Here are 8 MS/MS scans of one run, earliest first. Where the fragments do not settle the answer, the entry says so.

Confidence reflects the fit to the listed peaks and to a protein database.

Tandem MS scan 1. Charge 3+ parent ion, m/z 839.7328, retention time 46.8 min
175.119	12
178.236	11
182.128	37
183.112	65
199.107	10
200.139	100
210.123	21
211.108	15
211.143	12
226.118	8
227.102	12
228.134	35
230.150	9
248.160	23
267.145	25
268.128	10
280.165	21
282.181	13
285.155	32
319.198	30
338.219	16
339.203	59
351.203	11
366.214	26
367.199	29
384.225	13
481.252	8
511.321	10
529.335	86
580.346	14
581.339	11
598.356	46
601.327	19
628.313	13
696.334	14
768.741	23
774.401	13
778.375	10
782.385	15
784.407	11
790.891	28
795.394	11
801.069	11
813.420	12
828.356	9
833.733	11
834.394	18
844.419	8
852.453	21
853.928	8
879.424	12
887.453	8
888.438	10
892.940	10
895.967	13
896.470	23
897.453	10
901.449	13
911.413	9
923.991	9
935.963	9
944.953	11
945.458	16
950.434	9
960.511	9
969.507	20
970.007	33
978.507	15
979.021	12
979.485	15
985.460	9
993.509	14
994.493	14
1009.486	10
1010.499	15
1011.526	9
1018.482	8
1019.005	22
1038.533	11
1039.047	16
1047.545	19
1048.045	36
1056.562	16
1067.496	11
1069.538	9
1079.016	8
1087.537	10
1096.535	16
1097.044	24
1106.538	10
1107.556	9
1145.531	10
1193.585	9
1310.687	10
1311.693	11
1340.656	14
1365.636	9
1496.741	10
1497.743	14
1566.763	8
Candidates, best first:
1. QVGVFSPARS[Phospho]PGTEEAKS[Phospho]PLATK	0.85
Mods: phosphorylation on S10 and phosphorylation on S18; Backbone bonds with an ion: 8 of 22; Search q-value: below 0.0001; Source protein: [F-actin]-monooxygenase MICAL3 (Mical3, Q8CJ19); Residues whose order the peaks leave open: Q1-V2, F5-S6, P7-K17, P19-L20, T22-K23
Annotated peaks:
200.139  a2
529.335  y5
598.356  y6-H3PO4
228.134  b2
285.155  b3
319.198  y3
367.199  b4-NH3
366.214  b4-H2O
267.145  b3-H2O
1097.044  y21-H3PO4(2+) M+1
248.160  y2
210.123  b2-H2O
945.458  y18-H3PO4(2+) M+1
1096.535  y21-H3PO4(2+)
211.108  b2-NH3
696.334  y6
901.449  y17-H3PO4(2+)
282.181  int PLA
384.225  b4
833.733  p-H2O(3+)
1311.693  y13-H3PO4 M+1
944.953  y18-H3PO4(2+)
1310.687  y13-H3PO4
268.128  b3-NH3
1145.531  y21(2+)
511.321  y5-H2O
230.150  y2-H2O
950.434  y17(2+)

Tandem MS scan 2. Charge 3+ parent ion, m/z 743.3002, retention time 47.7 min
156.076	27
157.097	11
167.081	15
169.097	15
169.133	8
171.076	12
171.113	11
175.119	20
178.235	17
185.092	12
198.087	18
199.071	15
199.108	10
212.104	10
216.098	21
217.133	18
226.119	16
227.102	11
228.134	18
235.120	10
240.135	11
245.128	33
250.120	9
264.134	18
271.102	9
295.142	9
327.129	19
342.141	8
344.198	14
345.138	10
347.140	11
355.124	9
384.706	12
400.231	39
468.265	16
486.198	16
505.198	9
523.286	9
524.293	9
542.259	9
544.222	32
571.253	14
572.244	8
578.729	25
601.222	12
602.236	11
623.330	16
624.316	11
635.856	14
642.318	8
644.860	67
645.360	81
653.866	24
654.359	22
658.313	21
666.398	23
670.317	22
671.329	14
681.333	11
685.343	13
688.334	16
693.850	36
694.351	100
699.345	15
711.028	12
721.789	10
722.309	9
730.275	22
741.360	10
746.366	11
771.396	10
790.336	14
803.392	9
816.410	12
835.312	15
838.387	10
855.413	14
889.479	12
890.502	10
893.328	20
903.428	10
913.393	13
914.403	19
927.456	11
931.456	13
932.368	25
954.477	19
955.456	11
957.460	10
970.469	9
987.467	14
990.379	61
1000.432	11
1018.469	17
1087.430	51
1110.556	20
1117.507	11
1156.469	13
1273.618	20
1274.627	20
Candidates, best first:
1. QSEPFVASQS[Phospho]PPYEDGSADH	0.90
2. QSEPFVAS[Phospho]QSPPYEDGSADH	0.05
Same sequence; the site is what is uncertain.
Mods: phosphorylation on S10; Backbone bonds with an ion: 12 of 19; Source protein: Potassium channel subfamily K member 1 (Kcnk1, O08581); Residues whose order the peaks leave open: Q1-S2, P4-V6, A7-S10, G16-S17
Annotated peaks, taking the likeliest candidate:
990.379  y9
1087.430  y10
544.222  y10(2+)
156.076  y1
578.729  y11-H3PO4(2+)
730.275  y7
670.317  b6-H2O
216.098  b2
893.328  y8
327.129  b3-H2O
198.087  b2-H2O
688.334  b6
486.198  y5
199.071  b2-NH3
571.253  b5-H2O
344.198  int PFV
1156.469  y11-H3PO4
601.222  y6
741.360  b7-H2O
345.138  b3
721.789  y14-H3PO4(2+)
271.102  y2
572.244  b5-NH3
342.141  y3

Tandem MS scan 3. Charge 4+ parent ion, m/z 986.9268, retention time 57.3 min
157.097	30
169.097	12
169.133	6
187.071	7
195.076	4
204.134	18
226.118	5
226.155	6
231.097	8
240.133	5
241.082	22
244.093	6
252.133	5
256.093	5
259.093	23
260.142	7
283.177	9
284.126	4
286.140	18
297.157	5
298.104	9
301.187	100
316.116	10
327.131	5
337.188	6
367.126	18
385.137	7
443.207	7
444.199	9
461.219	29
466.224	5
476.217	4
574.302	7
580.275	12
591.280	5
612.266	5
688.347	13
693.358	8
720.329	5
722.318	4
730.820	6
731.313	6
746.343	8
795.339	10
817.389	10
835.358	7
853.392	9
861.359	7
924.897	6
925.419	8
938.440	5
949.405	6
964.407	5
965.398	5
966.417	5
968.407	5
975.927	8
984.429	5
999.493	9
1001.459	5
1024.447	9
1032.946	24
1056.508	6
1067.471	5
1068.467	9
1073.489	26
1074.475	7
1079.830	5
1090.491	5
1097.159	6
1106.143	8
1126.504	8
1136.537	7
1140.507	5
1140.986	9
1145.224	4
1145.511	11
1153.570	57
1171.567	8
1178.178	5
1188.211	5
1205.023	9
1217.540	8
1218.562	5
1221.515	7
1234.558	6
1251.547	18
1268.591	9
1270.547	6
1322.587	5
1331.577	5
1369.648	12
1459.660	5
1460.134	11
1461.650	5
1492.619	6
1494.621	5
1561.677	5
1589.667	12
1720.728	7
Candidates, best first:
1. GVEEGSAPAGC[Carbamidomethyl]GFRPASSENEEMKTDPGS[Phospho]IENLC[Carbamidomethyl]PGK	0.90
Mods: carbamidomethylation on C11, phosphorylation on S29 and carbamidomethylation on C34; Backbone bonds with an ion: 9 of 36; Source protein: Inositol hexakisphosphate and diphosphoinositol-pentakisphosphate kinase 1 (Ppip5k1, A2ARP1); Residues whose order the peaks leave open: G1-V2, E4-D26, P27-I30, G36-K37
Annotated peaks:
301.187  y3
1153.570  y11-H3PO4
157.097  b2
461.219  y4
204.134  y2
1251.547  y11
286.140  b3
688.347  y6
1369.648  y13-H3PO4
817.389  y7
316.116  int EEG
1268.591  y12-H3PO4
298.104  int EEG-H2O
283.177  y3-H2O
999.493  y9-H3PO4
574.302  y5
443.207  y4-H2O
1056.508  y10-H3PO4
297.157  int APAG
612.266  b7-H2O
226.118  int PAG
240.133  int APA
476.217  int MKTD

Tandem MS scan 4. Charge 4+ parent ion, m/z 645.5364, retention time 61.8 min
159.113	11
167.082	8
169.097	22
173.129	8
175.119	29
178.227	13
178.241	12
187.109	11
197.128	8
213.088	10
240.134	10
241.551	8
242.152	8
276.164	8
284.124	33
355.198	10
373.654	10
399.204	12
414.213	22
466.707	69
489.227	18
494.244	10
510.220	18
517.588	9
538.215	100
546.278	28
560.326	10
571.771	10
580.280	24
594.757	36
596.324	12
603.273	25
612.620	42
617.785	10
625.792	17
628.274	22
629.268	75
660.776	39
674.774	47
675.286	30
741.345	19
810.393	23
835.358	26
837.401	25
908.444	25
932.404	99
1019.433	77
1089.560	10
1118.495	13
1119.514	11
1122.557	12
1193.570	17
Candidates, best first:
1. RSTS[Phospho]PHDVDLC[Carbamidomethyl]LVSPC[Carbamidomethyl]EFSHR	0.70
2. RS[Phospho]TSPHDVDLC[Carbamidomethyl]LVSPC[Carbamidomethyl]EFSHR	0.20
3. RST[Phospho]SPHDVDLC[Carbamidomethyl]LVSPC[Carbamidomethyl]EFSHR	0.10
Same sequence; the site is what is uncertain.
Source protein: Microtubule-associated protein 1S (Map1s, Q8C052)
Annotated peaks, taking the likeliest candidate:
538.215  b9(2+)
932.404  y7
1019.433  y8
466.707  y7(2+)
674.774  b11(2+)
594.757  b10(2+)
175.119  y1
546.278  y4
835.358  y6
169.097  int VS-H2O
414.213  b4-H3PO4
489.227  b9-H3PO4(2+)
510.220  y8(2+)
625.792  b11-H3PO4(2+)
1118.495  y9
399.204  y3
1119.514  y19-H3PO4(2+)
159.113  int VS-CO
187.109  int VS
373.654  b6(2+)

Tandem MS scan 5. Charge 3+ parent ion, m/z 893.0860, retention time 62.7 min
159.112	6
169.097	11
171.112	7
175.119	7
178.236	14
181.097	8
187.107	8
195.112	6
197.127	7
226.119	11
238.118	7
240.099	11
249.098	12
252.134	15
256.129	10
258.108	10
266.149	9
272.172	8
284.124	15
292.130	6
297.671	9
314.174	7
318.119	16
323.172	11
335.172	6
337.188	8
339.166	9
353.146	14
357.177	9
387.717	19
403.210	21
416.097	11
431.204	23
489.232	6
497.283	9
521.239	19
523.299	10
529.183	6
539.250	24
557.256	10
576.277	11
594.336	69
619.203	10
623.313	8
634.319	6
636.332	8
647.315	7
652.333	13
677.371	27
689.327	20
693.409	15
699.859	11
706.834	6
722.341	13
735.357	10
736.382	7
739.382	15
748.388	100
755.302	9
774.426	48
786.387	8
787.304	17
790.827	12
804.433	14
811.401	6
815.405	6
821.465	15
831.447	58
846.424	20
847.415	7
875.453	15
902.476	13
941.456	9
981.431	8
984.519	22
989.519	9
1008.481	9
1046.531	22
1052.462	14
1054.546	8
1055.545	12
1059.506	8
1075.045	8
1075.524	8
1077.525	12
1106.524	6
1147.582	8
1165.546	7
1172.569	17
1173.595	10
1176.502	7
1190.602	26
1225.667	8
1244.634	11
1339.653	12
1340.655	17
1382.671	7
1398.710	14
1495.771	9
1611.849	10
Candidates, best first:
1. [Gln->pyro-Glu]-QHS[Phospho]LPSSEHLGTDGALYQVPPQPR	0.99
Mods: cyclisation to pyroglutamate on the N-terminus and phosphorylation on S3; Backbone bonds with an ion: 14 of 23; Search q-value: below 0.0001; Source protein: NCK-interacting protein with SH3 domain (Nckipsd, Q9ESJ4); Residues whose order the peaks leave open: Q1-H2, P5-H9, L10-D13, P21-Q22
Annotated peaks:
594.336  y5
431.204  b4-H3PO4
984.519  y8
318.119  b3-H3PO4
693.409  y6
821.465  y7
804.433  y7-NH3
249.098  b2
790.827  b15(2+)
416.097  b3
323.172  int PPQ
1611.849  y15
497.283  y4
357.177  int DGAL
755.302  b14(2+)
297.671  y5(2+)
1225.667  y11
1075.045  y20(2+)
272.172  y2
175.119  y1
529.183  b4

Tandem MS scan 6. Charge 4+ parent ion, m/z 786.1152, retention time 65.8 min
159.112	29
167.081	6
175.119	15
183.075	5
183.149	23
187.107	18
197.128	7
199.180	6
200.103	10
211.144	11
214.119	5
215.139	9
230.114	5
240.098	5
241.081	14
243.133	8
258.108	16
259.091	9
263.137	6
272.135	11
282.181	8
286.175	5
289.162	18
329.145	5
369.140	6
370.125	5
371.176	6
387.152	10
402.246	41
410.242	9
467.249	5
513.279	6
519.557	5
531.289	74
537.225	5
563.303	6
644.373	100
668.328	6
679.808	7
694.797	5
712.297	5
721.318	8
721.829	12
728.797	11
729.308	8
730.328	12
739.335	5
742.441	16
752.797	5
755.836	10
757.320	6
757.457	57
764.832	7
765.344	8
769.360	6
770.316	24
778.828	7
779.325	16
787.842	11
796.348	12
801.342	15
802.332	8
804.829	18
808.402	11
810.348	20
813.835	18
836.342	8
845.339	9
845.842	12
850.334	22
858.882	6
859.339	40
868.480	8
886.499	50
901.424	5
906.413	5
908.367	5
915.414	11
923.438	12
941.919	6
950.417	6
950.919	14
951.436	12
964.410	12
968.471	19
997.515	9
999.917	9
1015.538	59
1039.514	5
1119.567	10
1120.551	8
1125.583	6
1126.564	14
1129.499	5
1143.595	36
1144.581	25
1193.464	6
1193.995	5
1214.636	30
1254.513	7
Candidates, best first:
1. SVVNS[Phospho]PHHSTQSDTC[Carbamidomethyl]PLAQEEILEINR	0.65
2. SVVNSPHHS[Phospho]TQSDTC[Carbamidomethyl]PLAQEEILEINR	0.15
3. SVVNSPHHST[Phospho]QSDTC[Carbamidomethyl]PLAQEEILEINR	0.05
4. SVVNSPHHSTQS[Phospho]DTC[Carbamidomethyl]PLAQEEILEINR	0.05
Same sequence; the site is what is uncertain.
Source protein: Voltage-gated potassium channel KCNC1 (Kcnc1, P15388)
Annotated peaks, taking the likeliest candidate:
644.373  y5
531.289  y4
1015.538  y8
757.457  y6
886.499  y7
402.246  y3
859.339  b15(2+)
1143.595  y9
1214.636  y10
159.112  a2
770.316  b14-H2O(2+)
183.149  int PL-CO
850.334  b15-H2O(2+)
810.348  b15-H3PO4(2+)
289.162  y2
187.107  b2
779.325  b14(2+)
258.108  int QE
801.342  b7
175.119  y1
1126.564  y9-NH3
241.081  int EE-H2O
950.919  b18-H3PO4(2+)
730.328  b14-H3PO4(2+)
964.410  b17(2+)
728.797  b13(2+)
211.144  int PL
915.414  b17-H3PO4(2+)
272.135  y2-NH3
387.152  int QEE
200.103  int AQ
215.139  int EI-CO
997.515  y8-H2O
410.242  int PLAQ
999.917  b18(2+)
259.091  int EE
868.480  y7-H2O
282.181  int PLA
243.133  int EI
679.808  b13-H3PO4(2+)
1254.513  b11
513.279  y4-H2O
1125.583  y9-H2O
858.882  b16-H3PO4(2+)
563.303  y9-H2O(2+)
668.328  int PLAQEE
369.140  int QEE-H2O
371.176  int C[Carbamidomethyl]PL
329.145  int AQE
230.114  int TQ
286.175  b3
240.098  int QE-H2O
214.119  int VN

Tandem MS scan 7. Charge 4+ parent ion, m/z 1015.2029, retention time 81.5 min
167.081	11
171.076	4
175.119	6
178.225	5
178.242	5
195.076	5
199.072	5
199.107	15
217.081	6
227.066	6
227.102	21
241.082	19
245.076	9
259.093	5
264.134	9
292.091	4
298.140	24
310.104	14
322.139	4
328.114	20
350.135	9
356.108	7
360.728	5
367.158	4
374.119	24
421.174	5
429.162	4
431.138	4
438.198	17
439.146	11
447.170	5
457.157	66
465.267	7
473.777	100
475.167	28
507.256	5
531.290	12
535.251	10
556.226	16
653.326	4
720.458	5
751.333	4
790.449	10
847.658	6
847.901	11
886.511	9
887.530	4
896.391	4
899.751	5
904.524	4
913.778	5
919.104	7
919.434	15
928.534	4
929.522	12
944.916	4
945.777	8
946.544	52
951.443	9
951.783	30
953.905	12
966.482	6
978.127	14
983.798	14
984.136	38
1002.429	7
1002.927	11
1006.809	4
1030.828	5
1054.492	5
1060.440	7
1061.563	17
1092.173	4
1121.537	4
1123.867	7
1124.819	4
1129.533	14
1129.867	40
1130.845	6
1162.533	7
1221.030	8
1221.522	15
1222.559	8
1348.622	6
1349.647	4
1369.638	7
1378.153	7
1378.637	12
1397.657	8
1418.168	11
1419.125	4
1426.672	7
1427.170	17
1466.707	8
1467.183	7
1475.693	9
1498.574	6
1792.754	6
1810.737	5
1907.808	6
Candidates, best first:
1. [Acetyl]-SEDTVPEAAS[Phospho]PPPSQGQHYFDRFSEDDPEYLRLR	0.90
Mods: acetylation on the N-terminus and phosphorylation on S10; Backbone bonds with an ion: 12 of 33; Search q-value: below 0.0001; Source protein: Beta-adducin (Add2, Q9QYB8); Residues whose order the peaks leave open: S1-E2, V5-S10, P13-Q17, H18-S24, E25-D26, P28-E29, Y30-L33
Annotated peaks:
473.777  y7(2+)
457.157  b4-H2O
946.544  y7
984.136  y24(3+) M+1
475.167  b4
298.140  int PEA
374.119  b3
227.102  int PE
328.114  int DDP
241.082  b2-H2O
1427.170  y23(2+) M+1
1061.563  y8
556.226  b5-H2O
199.107  int PE-CO
919.434  y22(3+) M+1
983.798  y24(3+)
1129.533  y17(2+)
531.290  y8(2+)
929.522  y7-NH3
1418.168  y23-NH3(2+)
951.443  y23(3+)
245.076  int ED
1426.672  y23(2+)
1369.638  y22-NH3(2+)
465.267  y7-NH3(2+)
1378.153  y22(2+)
919.104  y22(3+)
356.108  b3-H2O
227.066  int ED-H2O
217.081  int DT
175.119  y1
447.170  a4
507.256  int PPPSQ
360.728  y5(2+)
259.093  b2
199.072  int DT-H2O
720.458  y5
653.326  y10(2+)
928.534  y7-H2O

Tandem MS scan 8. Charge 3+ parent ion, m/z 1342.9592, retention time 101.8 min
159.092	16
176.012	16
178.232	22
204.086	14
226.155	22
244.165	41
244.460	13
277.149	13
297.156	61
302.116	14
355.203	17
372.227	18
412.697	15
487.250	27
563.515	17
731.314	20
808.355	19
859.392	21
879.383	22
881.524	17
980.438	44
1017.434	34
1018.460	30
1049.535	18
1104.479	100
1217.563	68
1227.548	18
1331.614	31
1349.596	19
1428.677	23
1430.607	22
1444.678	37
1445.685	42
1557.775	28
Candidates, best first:
1. TES[Phospho]IEEHATPNSAPAQWPGVSSLINLLSSAQDEDQPK	0.40
2. T[Phospho]ESIEEHATPNSAPAQWPGVSSLINLLSSAQDEDQPK	0.35
3. TESIEEHAT[Phospho]PNSAPAQWPGVSSLINLLSSAQDEDQPK	0.10
Same sequence; the site is what is uncertain.
Source protein: DmX-like protein 2 (Dmxl2, Q8BPN8)
Annotated peaks, taking the likeliest candidate:
1104.479  y10
1217.563  y11
297.156  int PAQ
980.438  b9-H3PO4
1445.685  y13 M+1
244.165  y2
1444.678  y13
1557.775  y14
487.250  y4
226.155  y2-H2O
879.383  b8-H3PO4
731.314  y6
1349.596  b13-H3PO4
372.227  y3
1049.535  y20(2+)
159.092  imm. W

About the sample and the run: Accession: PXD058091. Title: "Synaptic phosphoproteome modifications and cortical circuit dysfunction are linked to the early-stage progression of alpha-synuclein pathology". Sample origin: Mus musculus. Sample details: strain: C57; material: sensorimotor cortex homogenate; treatment: alpha-synuclein preformed fibrils; time: 3 months post-injection; extract: phosphopeptide enrichment (PolyMAC). Protein cleavage by trypsin. Acquisition details: instrument Orbitrap Fusion Lumos, fragmentation HCD.